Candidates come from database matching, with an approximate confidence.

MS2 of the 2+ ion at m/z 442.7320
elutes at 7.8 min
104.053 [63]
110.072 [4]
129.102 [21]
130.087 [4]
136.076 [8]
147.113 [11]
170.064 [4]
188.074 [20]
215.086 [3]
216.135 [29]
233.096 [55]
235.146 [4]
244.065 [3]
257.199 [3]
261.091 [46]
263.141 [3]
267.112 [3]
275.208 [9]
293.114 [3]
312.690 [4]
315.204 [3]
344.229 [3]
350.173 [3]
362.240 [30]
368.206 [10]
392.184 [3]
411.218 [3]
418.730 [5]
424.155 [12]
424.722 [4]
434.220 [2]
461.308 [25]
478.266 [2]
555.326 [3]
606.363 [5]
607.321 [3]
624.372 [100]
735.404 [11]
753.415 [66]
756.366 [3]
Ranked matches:
  MEYVSKK - 0.99
Molecular formula: C39H65N9O12S; Backbone bonds with an ion: 6 of 6; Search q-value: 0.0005; Protein match: Conserved hypothetical archaeal protein (MMP0914, Q6LYS4); Organism: Methanococcus maripaludis; Measured neutral mass: 883.449 Da; Residues the ladder does not order: none
Fragment matches:
147.113,y1
275.208,y2
362.240,y3
461.308,y4
624.372,y5
312.690,y5++
753.415,y6
261.091,b2
424.155,b3
129.102,y1-H2O
130.087,y1-NH3
257.199,y2-H2O
344.229,y3-H2O
606.363,y5-H2O
735.404,y6-H2O
368.206,y6-H2O++
233.096,a2
434.220,prec-NH3++
216.135,internal SK
235.146,internal YV-CO
263.141,internal YV
293.114,internal EY
315.204,internal VSK
350.173,internal YVS
392.184,internal EYV
478.266,internal YVSK
104.053,M immonium
136.076,Y immonium

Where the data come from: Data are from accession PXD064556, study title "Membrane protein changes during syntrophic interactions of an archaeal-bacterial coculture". Species in the dataset: Nitratidesulfovibrio vulgaris str. Hildenborough and Methanococcus maripaludis S2. Proteins were cut into peptides with trypsin. For these measurements the instrument was Orbitrap Exploris 480 and fragmentation was done by HCD.